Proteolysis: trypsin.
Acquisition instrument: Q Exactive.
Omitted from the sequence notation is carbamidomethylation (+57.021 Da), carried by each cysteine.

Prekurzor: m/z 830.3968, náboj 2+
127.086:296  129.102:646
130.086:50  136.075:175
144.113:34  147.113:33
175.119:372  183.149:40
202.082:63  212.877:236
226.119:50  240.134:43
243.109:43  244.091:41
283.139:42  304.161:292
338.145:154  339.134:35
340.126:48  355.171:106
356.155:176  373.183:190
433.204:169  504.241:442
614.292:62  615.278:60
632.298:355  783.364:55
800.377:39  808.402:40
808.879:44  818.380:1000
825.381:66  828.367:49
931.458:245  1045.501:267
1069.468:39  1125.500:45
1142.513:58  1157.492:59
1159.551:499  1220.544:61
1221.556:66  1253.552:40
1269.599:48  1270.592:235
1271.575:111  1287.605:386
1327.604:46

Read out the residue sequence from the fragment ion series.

The precursor is at m/z 830.3968, its charge is 2+, and its neutral mass is 1658.779 Da.

Starting from water plus a proton (19.018), the y series reads from the C-terminus:
y1 175.119: +156.101 = R
y2 304.161: +129.042 = E
y3 433.204: +129.043 = E
y4 504.241: +71.037 = A
y5 632.298: +128.057 = Q
y6 818.380: +186.082 = W
y7 931.458: +113.078 = L/I
y8 1045.501: +114.043 = N
y9 1159.551: +114.050 = N
y10 1287.605: +128.054 = Q
From the last y ion up to MH+: 372.18 = an unresolved gap

b ladder from the N-terminus, baseline proton = 1.007:
b2 202.082: +201.075 = possibly N + S
b3 373.183: +171.101 = K(+43.01)
b5 615.278: +242.095 = possibly N + Q

The steps fix {201.075}K[+43.0058]QNNLWQAEER, where a mass stands for residues that they leave open. Any L could be I.

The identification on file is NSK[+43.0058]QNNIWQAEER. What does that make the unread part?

The gap of 201.075 is NS, calculated 201.075.
Total: 1658.776 Da calculated, 1658.779 Da from the precursor.

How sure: 0.90
Peak labels:
  175.119 y1
  202.082 b2
  243.109 int QN
  304.161 y2
  355.171 b3-H2O
  356.155 b3-NH3
  373.183 b3
  433.204 y3
  504.241 y4
  614.292 b10(2+)
  615.278 b5
  632.298 y5
  800.377 y6-H2O
  818.380 y6
  825.381 b7-NH3
  931.458 y7
  1045.501 y8
  1142.513 y9-NH3
  1159.551 y9
  1269.599 y10-H2O
  1270.592 y10-NH3
  1287.605 y10